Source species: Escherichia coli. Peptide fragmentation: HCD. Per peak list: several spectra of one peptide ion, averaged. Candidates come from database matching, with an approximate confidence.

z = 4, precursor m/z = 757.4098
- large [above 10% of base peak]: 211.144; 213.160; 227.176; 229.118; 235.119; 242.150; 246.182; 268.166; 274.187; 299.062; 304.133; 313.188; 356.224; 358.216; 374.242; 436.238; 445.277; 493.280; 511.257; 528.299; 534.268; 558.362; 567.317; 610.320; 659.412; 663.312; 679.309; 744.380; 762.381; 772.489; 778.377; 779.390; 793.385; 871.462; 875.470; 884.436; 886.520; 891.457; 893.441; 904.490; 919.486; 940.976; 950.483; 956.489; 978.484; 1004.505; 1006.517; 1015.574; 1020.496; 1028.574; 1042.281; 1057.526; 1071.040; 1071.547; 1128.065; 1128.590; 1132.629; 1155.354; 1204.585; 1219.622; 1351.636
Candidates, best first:
* VGM[Oxidation]VFQHFELFPHLSIIENLTLAQVK, confident
Molecular formula: C142H220N34O37S
Theoretical neutral mass: 3025.6099 Da
Intensity explained: 41%
Bonds covered: 14 of 25
Residues the ladder does not order: V1-M3, F5-L10, P12-H13, L14-S15, V25-K26
Peaks accounted for:
246.182  y2
304.133  b3
313.188  int. LAQ
356.224  y3-H2O
358.216  int. LFP
374.242  y3
445.277  y4
558.362  y5
659.412  y6
772.489  y7
793.385  b13++
875.470  y22+++
884.436  b15-H2O++
886.520  y8
893.441  b15++
940.976  b16-H2O++
1006.517  b17++
1015.574  y9
1071.040  b18++
1071.547  b18++ isotope
1128.065  b19++
1204.585  b10
1351.636  b11